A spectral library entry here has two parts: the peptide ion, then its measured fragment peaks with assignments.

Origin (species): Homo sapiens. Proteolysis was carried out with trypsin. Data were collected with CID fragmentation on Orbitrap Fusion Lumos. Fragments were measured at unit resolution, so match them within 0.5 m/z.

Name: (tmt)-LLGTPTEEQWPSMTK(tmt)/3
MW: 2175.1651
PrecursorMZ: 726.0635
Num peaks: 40
376.3 9 y1
387.7 4
396.9 30 y5^2
462.4 2 b7-H2O^2
477.4 23 y2
481.1 3
489.9 14 y6^2
527.0 2 b8-H2O^2
535.9 7 b8^2
544.7 2
585.3 4
590.8 4
600.0 9 b9^2
606.0 3
608.4 6 y3
614.5 10 b4
679.0 8
683.9 5 b10-H2O^2
684.5 3
693.1 100 b10^2
695.5 8 y4
714.3 5
741.6 3 b11^2
774.5 8 y5-H2O
776.1 5 b12-H2O^2
785.1 2 b12^2
791.7 3
792.5 80 y5
793.5 9 y5 13C
812.6 2 b6
841.6 17 b13-H2O^2
850.5 2 b13^2
901.2 10 b14^2
941.6 7 b7
978.6 6 y6
1070.7 3 b8
1198.7 28 b9
1199.7 5 b9 13C
1384.8 24 b10
1385.8 5 b10 13C
Confidence in the match: 99%

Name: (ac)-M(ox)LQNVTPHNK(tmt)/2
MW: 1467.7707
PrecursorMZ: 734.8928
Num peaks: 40
230.2 5
359.3 6 y1-NH3
376.3 13 y1
447.3 8
488.3 6
490.4 5 y2
536.4 5
545.3 8 b4
627.5 10 y3
640.4 11 y9^2
644.4 29 b5
681.5 51
689.5 6
694.4 9
698.9 14
702.9 100
704.3 6
706.0 4
712.3 12
712.9 8
713.7 7
717.3 7
724.5 49 y4
726.2 34 precursor-H2O^2
808.4 4
821.6 5
825.5 34 y5
909.4 6
924.6 7 y6
981.6 10
1022.5 6
1038.7 7 y7
1093.5 12 b9
1110.6 9
1239.7 5
1310.7 13
1311.6 13
1312.6 6
1313.7 11
1314.7 8
Confidence in the match: 99%

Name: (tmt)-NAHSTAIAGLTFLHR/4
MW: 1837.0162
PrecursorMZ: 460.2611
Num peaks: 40
262.8 11
276.8 10 b3^2
286.8 9 y4^2
312.3 13 y2
320.3 6 b4^2
337.3 17 y5^2 or y9-H2O^3
361.9 6
370.7 4 b5^2
397.3 7
406.3 14 b6^2
407.7 4
415.3 6 b2
417.0 10
423.0 10
425.3 22 y3
426.3 4 y3 13C
444.3 4
444.9 7
446.9 13
448.7 5
449.4 4
451.4 100
498.4 10 b8^2
517.9 12 b9-H2O^2
526.9 54 b9^2
549.7 6
555.5 4
569.5 8
572.4 23 y4
573.4 5 y4 13C
574.5 8 b10-H2O^2
583.5 17 b10^2
600.4 5 y11^2
616.0 8
625.0 23 b11-H2O^2
633.9 10 b11^2
635.1 3
644.0 14 y12^2
673.5 14 y5
698.4 5
Confidence in the match: 99%